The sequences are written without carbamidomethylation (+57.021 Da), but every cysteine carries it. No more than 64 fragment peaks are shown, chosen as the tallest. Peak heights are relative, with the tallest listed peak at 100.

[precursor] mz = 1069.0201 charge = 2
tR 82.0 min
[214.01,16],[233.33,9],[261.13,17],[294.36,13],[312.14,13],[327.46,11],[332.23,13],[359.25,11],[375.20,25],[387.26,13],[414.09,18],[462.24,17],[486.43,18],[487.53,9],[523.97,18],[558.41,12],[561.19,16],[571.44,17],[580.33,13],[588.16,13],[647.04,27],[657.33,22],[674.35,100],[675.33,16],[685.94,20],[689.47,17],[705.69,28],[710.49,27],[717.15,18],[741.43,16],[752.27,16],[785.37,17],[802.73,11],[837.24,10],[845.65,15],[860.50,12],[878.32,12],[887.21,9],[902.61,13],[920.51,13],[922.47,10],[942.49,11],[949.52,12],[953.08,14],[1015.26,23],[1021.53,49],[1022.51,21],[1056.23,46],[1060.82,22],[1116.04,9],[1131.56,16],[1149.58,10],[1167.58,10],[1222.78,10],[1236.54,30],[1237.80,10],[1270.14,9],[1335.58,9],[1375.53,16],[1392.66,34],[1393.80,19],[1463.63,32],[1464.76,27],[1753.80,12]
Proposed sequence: IFAENVAGVSQPSYPSDPMK
ID confidence: very strong, 98%
Other candidates: -
Modified residues: none; Share of listed intensity explained: 38%; Taxon: Danio rerio; Order not fixed by the main ion series: I1-F2, E4-V6, P12-S13, Y14-D17, P18-K20
Fragment assignments: 261.13 b(2), 332.23 b(3), 375.20 y(3), 657.33 b(6)-NH3 or y(6)-NH3, 674.35 y(6) or b(6), 785.37 b(8)-NH3, 837.24 y(7), 1021.53 y(9), 1022.51 y(9) M+1, 1131.56 y(10)-H2O, 1149.58 y(10), 1236.54 y(11), 1335.58 y(12), 1392.66 y(13), 1393.80 y(13) M+1, 1463.63 y(14), 1464.76 y(14) M+1

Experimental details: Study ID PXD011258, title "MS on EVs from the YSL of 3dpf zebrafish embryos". The sample originates from Danio rerio. Recorded for this sample: material: extracellular vesicles. Proteins were digested with trypsin. The mass spectrometer used was LTQ Orbitrap, with HCD as the fragmentation method. Fragment masses are of low resolution, good to about 0.5 m/z.